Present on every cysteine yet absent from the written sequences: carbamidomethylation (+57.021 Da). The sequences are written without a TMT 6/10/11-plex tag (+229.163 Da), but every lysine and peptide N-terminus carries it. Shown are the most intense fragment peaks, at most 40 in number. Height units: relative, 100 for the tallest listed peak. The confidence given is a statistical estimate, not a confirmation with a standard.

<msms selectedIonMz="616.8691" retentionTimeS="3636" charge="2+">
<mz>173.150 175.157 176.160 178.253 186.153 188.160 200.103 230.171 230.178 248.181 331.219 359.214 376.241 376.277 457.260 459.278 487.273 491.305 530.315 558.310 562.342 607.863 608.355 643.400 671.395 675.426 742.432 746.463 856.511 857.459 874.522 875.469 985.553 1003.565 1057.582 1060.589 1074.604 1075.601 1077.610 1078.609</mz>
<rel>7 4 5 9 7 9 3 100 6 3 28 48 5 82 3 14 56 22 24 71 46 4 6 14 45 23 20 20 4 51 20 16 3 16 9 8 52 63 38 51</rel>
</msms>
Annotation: 376.28 y1, 491.31 y2, 562.34 y3, 675.43 y4, 746.46 y5, 874.52 y6, 359.21 b1, 487.27 b2, 558.31 b3, 671.40 b4, 742.43 b5, 857.46 b6, 856.51 y6-H2O, 331.22 a1, 459.28 a2, 530.32 a3, 643.40 a4, 607.86 precursor-H2O++, 608.36 precursor-NH3++, 200.10 internal QA, 230.17 intact tag
Peptide matches:
* EQAIADK (0.99)
Modified residues: only the fixed ones
Calculated monoisotopic mass: 1231.7178 Da
Error: +4.7 ppm
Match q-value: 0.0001
Protein match: Periplasmic binding protein (Dhaf_3249, B8G1L5)
Protein positions: 189-195
Taxon: Desulfitobacterium hafniense
Observed mass: 1231.724 Da

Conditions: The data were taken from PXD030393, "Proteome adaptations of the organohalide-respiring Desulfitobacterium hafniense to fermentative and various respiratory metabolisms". Organism(s): Desulfitobacterium hafniense DCB-2. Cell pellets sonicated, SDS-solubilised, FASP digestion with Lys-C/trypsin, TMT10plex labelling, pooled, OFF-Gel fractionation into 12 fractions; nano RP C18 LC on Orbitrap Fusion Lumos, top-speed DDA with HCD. Conditions of this sample: strain: DCB-2; material: cells; extract: OFF-Gel peptide fraction; fraction: 01. Proteins were proteolysed with trypsin. Fragmentation was carried out by HCD, with Orbitrap Fusion Lumos as the instrument.